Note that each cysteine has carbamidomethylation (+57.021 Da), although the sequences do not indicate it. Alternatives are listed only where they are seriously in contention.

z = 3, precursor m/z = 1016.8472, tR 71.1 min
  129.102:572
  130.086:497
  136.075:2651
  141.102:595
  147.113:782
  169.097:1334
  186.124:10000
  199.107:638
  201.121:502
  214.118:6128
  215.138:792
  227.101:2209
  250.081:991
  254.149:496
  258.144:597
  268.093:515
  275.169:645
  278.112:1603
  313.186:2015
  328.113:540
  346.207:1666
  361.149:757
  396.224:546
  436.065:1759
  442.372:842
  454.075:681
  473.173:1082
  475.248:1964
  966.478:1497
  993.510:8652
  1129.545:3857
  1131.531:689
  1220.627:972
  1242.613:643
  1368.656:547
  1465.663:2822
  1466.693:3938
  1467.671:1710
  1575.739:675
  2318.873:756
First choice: NVVTMLASHPAVLGADETIYNYTIEAQK [0.90]
PTMs: none | Molecular formula: C135H214N34O44S | Calculated monoisotopic mass: 3047.5274 Da | Matched intensity: 58% | Protein: Methyl-accepting chemotaxis protein (HMPREF9195_01046, A0AA87TF93) | Position in protein: 66-93 | Measured neutral mass: 3047.520 Da
Assigned peaks:
  129.102:572 y1-H2O
  130.086:497 y1-NH3
  136.075:2651 imm Y
  141.102:595 internal-PA-CO
  147.113:782 y1
  169.097:1334 internal-PA
  186.124:10000 a2
  199.107:638 ?
  201.121:502 internal-VT
  214.118:6128 b2
  215.138:792 internal-TI
  227.101:2209 ?
  250.081:991 ?
  254.149:496 ?
  258.144:597 y2-NH3
  268.093:515 ?
  275.169:645 y2
  278.112:1603 internal-YN
  313.186:2015 b3
  328.113:540 ?
  346.207:1666 y3
  361.149:757 ?
  396.224:546 b4-H2O
  436.065:1759 ?
  442.372:842 ?
  454.075:681 ?
  473.173:1082 ?
  475.248:1964 y4
  966.478:1497 y8
  993.510:8652 ?
  1129.545:3857 y9
  1131.531:689 ?
  1220.627:972 b12
  1242.613:643 y10
  1368.656:547 y25++
  1465.663:2822 ?
  1466.693:3938 ?
  1467.671:1710 ?
  1575.739:675 ?
  2318.873:756 ?

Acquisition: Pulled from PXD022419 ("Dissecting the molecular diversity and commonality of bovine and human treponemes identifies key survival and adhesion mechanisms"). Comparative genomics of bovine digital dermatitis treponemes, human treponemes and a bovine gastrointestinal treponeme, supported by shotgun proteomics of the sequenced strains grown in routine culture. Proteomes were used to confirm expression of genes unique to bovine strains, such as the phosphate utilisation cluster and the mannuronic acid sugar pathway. Conditions of this sample: material: cell pellet. Proteolysis: trypsin. The instrument was Q Exactive.